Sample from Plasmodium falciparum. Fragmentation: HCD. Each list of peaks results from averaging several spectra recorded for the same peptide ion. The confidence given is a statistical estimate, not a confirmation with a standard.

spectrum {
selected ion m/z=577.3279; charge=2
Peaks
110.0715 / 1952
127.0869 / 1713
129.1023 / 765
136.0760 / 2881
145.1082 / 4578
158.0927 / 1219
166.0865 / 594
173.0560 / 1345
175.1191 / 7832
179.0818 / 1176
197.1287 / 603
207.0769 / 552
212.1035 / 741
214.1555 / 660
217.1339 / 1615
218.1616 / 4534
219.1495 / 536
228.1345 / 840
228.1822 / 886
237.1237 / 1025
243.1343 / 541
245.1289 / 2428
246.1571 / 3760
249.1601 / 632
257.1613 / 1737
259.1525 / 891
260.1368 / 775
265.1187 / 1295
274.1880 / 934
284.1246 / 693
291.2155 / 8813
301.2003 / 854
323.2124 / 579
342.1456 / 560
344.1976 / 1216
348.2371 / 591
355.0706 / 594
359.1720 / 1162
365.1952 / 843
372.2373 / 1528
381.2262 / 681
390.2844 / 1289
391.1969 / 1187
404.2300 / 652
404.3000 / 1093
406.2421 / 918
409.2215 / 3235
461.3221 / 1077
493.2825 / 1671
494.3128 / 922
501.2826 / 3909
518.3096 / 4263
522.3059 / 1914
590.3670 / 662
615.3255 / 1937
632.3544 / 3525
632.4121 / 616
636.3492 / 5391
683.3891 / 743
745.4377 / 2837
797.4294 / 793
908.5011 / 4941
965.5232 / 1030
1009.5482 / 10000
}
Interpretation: [+144.1021]-TYINPFVR
Confidence in the match: 99%
Alternative assignments: -
Elemental formula: C52[13C]3H84N13[15N]O13 | Cleavages seen: 6 of 7 | Order not fixed by the main ion series: P5-F6
Annotated peaks: 136.0760 [imm Y] | 145.1082 [cleaved tag] | 158.0927 [y1-NH3] | 175.1191 [y1] | 212.1035 [int NP] | 217.1339 [int PF-CO] | 218.1616 [a1] | 228.1345 [int IN] | 245.1289 [int PF] | 246.1571 [b1] | 257.1613 [y2-NH3] | 274.1880 [y2] | 344.1976 [int PFV] | 359.1720 [int NPF] | 381.2262 [a2] | 391.1969 [int YIN] | 404.2300 [y3-NH3] | 409.2215 [b2] | 494.3128 [a3] | 501.2826 [y4-NH3] | 518.3096 [y4] | 522.3059 [b3] | 615.3255 [y5-NH3] | 632.3544 [y5] | 636.3492 [b4] | 745.4377 [y6] | 908.5011 [y7]